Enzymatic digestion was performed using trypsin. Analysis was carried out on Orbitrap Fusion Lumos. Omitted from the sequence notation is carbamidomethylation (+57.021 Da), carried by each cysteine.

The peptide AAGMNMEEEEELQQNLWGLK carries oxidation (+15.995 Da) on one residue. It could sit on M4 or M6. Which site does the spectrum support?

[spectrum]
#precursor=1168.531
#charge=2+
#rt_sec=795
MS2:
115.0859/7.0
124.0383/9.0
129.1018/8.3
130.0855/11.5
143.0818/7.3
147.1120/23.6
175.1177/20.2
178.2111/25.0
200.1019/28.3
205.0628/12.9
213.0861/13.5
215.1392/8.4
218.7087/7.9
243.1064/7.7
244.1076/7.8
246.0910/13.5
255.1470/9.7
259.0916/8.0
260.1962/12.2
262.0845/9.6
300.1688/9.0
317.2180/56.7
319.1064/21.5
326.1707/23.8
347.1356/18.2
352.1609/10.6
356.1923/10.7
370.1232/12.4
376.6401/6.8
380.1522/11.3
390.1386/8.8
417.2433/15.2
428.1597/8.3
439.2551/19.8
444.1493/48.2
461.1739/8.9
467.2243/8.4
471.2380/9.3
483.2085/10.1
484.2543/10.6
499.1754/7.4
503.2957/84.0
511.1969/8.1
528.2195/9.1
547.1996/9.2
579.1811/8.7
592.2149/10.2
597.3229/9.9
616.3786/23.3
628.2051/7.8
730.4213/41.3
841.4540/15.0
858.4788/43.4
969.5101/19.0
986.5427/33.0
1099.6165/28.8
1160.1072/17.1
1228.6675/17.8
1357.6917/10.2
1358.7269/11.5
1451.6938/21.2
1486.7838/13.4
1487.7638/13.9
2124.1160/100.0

The location is M4: AAGM[+15.9949]NMEEEEELQQNLWGLK. M4, not M6, is consistent with b4 at 347.1356 and b5 at 461.1739.

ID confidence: 0.95
What each peak is:
* 115.09 = a2
* 129.10 = y1-H2O
* 130.09 = y1-NH3
* 143.08 = b2
* 147.11 = y1
* 200.10 = b3
* 205.06 = int(GM[+15.9949])
* 243.11 = int(QN)
* 244.11 = int(WG)
* 246.09 = int(NM)
* 259.09 = int(EE)
* 260.20 = y2
* 262.08 = int(M[+15.9949]N)
* 300.17 = int(LW)
* 317.22 = y3
* 319.11 = int(GM[+15.9949]N)
* 347.14 = b4
* 356.19 = int(QNL)
* 444.15 = b5-NH3
* 461.17 = b5
* 503.30 = y4
* 528.22 = b6-CH4SO
* 592.21 = b6
* 616.38 = y5
* 730.42 = y6
* 841.45 = y7-NH3
* 858.48 = y7
* 969.51 = y8-NH3
* 986.54 = y8
* 1099.62 = y9
* 1228.67 = y10
* 1357.69 = y11